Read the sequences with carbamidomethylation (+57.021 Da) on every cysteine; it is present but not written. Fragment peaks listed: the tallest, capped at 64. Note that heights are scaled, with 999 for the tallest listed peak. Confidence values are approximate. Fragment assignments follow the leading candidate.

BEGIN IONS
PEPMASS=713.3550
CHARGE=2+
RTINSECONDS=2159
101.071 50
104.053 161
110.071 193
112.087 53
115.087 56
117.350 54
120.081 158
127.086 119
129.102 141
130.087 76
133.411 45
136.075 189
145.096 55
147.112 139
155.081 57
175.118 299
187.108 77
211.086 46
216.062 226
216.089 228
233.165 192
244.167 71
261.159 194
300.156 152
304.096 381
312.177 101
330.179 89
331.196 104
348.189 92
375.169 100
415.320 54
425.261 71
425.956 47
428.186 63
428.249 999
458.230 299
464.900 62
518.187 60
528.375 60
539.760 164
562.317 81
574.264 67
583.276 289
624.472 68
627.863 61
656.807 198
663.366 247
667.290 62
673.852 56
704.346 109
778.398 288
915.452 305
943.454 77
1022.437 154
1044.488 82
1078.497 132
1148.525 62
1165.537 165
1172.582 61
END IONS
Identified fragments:
y7+ 915.452
y7++ 458.230
y1+ 175.118
y9++ 583.276
y6+ 778.398
y5+ 663.366
y10++ 656.807
b2+ 261.159
immonium H 110.071
a2+ 233.165
immonium Y 136.075
y9+ 1165.537
y8++ 539.760
immonium F 120.081
parent-H2O++ 704.346
y2+ 312.177
b3+ 348.189
b3-H2O+ 330.179
y4+ 562.317
y3+ 425.261
y9-H2O++ 574.264
y9-NH3+ 1148.525
immonium R-NH3 112.087
Putative peptide: LFSYHDTHIHR
Posterior probability: 99%
Competing matches: none found
Mods: none; Theoretical neutral mass: 1424.6949 Da; Intensity explained: 47%; Cleavages seen: 10 of 10; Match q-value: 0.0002; Observed mass: 1424.695 Da

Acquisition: Cleavage enzyme: trypsin. Instrument: Q Exactive HF-X; fragmentation: HCD.